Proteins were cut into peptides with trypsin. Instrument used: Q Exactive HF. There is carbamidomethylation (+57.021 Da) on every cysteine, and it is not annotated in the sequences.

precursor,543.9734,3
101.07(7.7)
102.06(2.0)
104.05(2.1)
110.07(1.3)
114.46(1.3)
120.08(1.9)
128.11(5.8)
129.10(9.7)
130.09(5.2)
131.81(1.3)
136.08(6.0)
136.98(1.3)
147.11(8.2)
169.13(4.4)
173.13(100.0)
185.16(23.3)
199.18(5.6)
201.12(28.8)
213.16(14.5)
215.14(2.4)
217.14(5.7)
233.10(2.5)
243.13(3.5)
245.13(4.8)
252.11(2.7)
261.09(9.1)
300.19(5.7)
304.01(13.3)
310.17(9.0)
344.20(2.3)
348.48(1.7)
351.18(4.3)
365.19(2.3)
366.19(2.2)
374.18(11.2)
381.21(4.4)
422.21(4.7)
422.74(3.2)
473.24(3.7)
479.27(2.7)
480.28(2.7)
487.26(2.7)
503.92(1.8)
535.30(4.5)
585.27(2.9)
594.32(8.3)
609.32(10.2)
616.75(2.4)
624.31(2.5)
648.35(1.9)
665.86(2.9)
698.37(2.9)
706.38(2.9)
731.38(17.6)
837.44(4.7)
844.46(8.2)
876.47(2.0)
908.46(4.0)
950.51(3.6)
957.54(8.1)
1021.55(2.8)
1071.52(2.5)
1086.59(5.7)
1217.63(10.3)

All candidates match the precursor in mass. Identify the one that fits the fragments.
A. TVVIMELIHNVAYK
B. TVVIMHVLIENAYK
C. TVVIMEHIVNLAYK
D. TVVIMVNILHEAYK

Answer: A
b and y ions with a match: 17 for A, 10 for B, 11 for C and 9 for D.

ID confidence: 0.99
Fragment assignments: 102.06 imm E | 104.05 imm M | 110.07 imm H | 129.10 y1-H2O+ | 130.09 y1-NH3+ | 136.08 imm Y | 147.11 y1+ | 173.13 a2+ | 185.16 int VI-CO | 201.12 b2+ | 213.16 int VI | 215.14 int EL-CO | 217.14 int IM-CO | 233.10 int ME-CO | 243.13 int EL | 245.13 int IM | 252.11 int HN | 261.09 int ME | 300.19 b3+ | 310.17 y2+ | 344.20 int VIM | 351.18 int HNV | 365.19 int IHN | 366.19 y6++ | 381.21 y3+ | 422.21 int HNVA | 422.74 y7++ | 473.24 int VIME | 479.27 y8++ | 480.28 y4+ | 487.26 int IMEL | 594.32 y5+ | 609.32 y10++ | 665.86 y11++ | 706.38 y12-H2O++ | 731.38 y6+ | 844.46 y7+ | 957.54 y8+ | 1086.59 y9+ | 1217.63 y10+